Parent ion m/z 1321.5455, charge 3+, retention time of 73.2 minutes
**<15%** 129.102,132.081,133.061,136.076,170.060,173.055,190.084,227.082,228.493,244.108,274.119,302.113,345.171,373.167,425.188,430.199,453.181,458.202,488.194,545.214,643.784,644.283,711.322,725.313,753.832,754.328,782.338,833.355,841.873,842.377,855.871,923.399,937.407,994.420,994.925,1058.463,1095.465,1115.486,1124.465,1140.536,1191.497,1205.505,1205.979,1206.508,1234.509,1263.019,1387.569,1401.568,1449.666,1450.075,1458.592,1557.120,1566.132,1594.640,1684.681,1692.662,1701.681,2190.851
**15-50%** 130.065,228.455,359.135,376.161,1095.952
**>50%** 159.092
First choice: SGGGGHGSSR[Methyl]GFGGGGYGGFYNSDGYGGNYNSQGVDWWGN, 35% / another sequence or form, 65%
Assignments: 133.06 [y(1)]; 136.08 [imm(Y)]; 159.09 [imm(W)]; 173.06 [y(2)-17]; 190.08 [y(2)]; 244.11 [int(WG)]; 274.12 [int(DW-28)]; 302.11 [int(DW)]; 345.17 [int(WW-28)]; 359.14 [y(3)-17]; 373.17 [int(WW)]; 376.16 [y(3)]; 425.19 [a(6)]; 453.18 [b(6)]; 458.20 [int(GVDW)]; 488.19 [int(DWW)]; 545.21 [y(4)-17]; 643.78 [b(16)(2+)]; 644.28 [b(16)(2+) isotope]; 725.31 [b(17)(2+)]; 753.83 [b(18)(2+)]; 754.33 [b(18)(2+) isotope]; 782.34 [b(19)(2+)]; 833.36 [y(7)]; 855.87 [b(20)(2+)]; 937.41 [b(21)(2+)]; 994.42 [b(22)(2+)]; 994.93 [b(22)(2+) isotope]; 1058.46 [b(12)]; 1095.47 [b(24)(2+)]; 1115.49 [b(13)]; 1205.51 [b(26)(2+)]; 1557.12 [b(33)-17(2+)]; 1692.66 [b(36)-17(2+)]

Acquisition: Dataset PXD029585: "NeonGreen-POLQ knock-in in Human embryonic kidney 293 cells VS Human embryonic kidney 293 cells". The material is from Homo sapiens. Conditions of this sample: strain: HEK-293T; material: nuclear extract; extract: mNeonGreen-Trap immunoprecipitation. The protease used was trypsin. Acquired on Orbitrap Exploris 480 with HCD.